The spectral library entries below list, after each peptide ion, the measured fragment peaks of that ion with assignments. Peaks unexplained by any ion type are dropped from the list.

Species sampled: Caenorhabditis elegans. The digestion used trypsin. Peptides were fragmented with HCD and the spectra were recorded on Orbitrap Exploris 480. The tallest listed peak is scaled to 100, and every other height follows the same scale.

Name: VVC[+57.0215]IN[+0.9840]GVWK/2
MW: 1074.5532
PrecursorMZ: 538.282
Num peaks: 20
129.1018 10 y1-H2O
130.0860 5 y1-NH3
133.0421 25 immonium C(cam)
147.1121 13 y1
159.0912 6 immonium W
171.1482 100 a2
199.1431 28 b2
246.1254 18 internal-C[+57.0215]I-CO
260.1049 7 internal-VC[+57.0215]
274.1219 6 internal-C[+57.0215]I
333.1907 20 y2
359.1724 12 b3
439.2132 7 y7(2+)
446.1667 5 internal-C[+57.0215]IN[+0.9840]G
458.1982 6 internal-N[+0.9840]GVW
489.2811 13 y4
604.3046 52 y5
717.3857 21 y6
877.4186 68 y7
976.4902 9 y8
Probability correct: 0.99

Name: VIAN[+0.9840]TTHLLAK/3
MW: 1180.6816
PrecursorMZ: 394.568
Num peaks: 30
129.1015 27 y1-H2O
130.0855 24 y1-NH3
147.1121 28 y1
157.1331 11 internal-IA-CO
159.0759 15 internal-AN[+0.9840]-CO
185.1282 9 internal-IA
185.1639 100 a2
187.0700 15 internal-AN[+0.9840]
189.0858 5 internal-N[+0.9840]T-CO
213.1589 20 b2
217.0812 5 internal-N[+0.9840]T
218.1489 21 y2
288.1176 5 internal-AN[+0.9840]T
291.1920 5 y5(2+)
331.2319 10 y3
340.1600 4 internal-TTH
341.7142 3 y6(2+)
352.1986 4 internal-THL
392.2368 18 y7(2+)
440.7483 6 y8-H2O(2+)
444.3168 13 y4
449.7509 15 y8(2+)
476.2644 8 y9-H2O(2+)
485.2695 33 y9(2+)
541.8079 4 y10(2+)
581.3743 15 y5
682.4202 13 y6
783.4693 16 y7
880.4926 5 y8-H2O
969.5346 9 y9
Probability correct: 0.99